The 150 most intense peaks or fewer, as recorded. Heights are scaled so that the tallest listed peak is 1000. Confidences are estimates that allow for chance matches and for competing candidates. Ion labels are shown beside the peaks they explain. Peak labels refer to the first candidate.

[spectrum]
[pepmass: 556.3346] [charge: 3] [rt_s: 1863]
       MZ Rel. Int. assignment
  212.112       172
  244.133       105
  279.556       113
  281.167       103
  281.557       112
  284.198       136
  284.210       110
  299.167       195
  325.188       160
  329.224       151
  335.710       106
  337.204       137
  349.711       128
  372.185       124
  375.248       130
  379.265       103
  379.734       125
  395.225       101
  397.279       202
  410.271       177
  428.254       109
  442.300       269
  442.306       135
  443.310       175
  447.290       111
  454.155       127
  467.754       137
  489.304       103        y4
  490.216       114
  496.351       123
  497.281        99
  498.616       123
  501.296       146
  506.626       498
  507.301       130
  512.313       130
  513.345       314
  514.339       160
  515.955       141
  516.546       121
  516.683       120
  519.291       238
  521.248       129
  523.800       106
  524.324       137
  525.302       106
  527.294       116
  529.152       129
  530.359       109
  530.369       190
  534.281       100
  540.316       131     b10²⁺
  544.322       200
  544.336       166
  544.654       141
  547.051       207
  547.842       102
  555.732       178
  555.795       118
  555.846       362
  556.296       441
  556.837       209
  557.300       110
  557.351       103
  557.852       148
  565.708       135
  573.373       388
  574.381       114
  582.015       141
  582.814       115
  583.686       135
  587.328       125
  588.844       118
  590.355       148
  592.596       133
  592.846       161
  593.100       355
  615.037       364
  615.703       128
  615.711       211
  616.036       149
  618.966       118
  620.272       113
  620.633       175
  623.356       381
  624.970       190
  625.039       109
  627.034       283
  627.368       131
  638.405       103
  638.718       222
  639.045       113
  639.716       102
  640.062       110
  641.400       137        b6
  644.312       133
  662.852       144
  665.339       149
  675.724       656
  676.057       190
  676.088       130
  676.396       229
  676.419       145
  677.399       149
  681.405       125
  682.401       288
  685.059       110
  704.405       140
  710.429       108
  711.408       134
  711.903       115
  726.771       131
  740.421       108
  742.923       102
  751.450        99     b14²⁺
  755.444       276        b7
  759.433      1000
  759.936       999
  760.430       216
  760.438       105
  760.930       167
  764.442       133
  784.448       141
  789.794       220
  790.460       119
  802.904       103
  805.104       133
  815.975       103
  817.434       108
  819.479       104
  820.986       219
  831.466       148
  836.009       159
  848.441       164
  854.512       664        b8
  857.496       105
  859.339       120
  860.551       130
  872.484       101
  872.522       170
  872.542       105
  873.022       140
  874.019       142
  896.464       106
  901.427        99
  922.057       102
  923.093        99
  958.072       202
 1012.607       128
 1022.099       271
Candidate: TLANKLNVPQVLLPF, 0.90
Mods: none
Chemical formula: C79H131N19O20
Calculated mass: 1665.9818 Da
Matched intensity: 5%
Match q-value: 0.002
Protein match: Nuclear pore membrane glycoprotein 210-like (Nup210l, Q9D2F7)
Protein positions: 30-44
Taxon: Mus musculus
Observed mass: 1665.982 Da

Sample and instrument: Sample organism: Mus musculus. The sample: material: liver; extract: endogenous peptide extract. Protease: none. The instrument in this experiment was timsTOF HT.